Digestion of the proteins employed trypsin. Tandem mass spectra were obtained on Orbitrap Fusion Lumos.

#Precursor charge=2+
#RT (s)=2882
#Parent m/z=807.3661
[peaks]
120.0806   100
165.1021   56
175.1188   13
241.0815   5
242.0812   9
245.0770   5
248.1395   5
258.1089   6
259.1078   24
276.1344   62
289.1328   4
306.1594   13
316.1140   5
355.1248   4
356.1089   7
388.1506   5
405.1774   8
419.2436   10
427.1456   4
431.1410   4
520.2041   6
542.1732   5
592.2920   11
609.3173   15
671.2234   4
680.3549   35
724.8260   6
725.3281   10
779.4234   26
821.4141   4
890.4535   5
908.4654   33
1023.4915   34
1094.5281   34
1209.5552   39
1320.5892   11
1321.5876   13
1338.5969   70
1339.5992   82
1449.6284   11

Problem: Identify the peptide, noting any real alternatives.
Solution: FQEDADEVAW[Trp->Kynurenin]LMR
Conf.: 90%

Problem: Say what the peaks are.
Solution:
mz,ion
120.0806,F immonium
1339.5992,y11 M+1
1338.5969,y11
276.1344,b2
1209.5552,y10
680.3549,y5
1094.5281,y9
1023.4915,y8
908.4654,y7
779.4234,y6
259.1078,b2-NH3
609.3173,y4
175.1188,y1
1321.5876,y11-H2O M+1
306.1594,y2
1320.5892,y11-H2O
592.2920,y4-NH3
1449.6284,y12-NH3
419.2436,y3
725.3281,y12-H2O++ M+1
405.1774,b3
258.1089,internal QE
724.8260,y12-H2O++
520.2041,b4
245.0770,internal ED
316.1140,internal EDA
890.4535,y7-H2O
248.1395,a2
388.1506,b3-NH3
289.1328,y2-NH3
431.1410,internal EDAD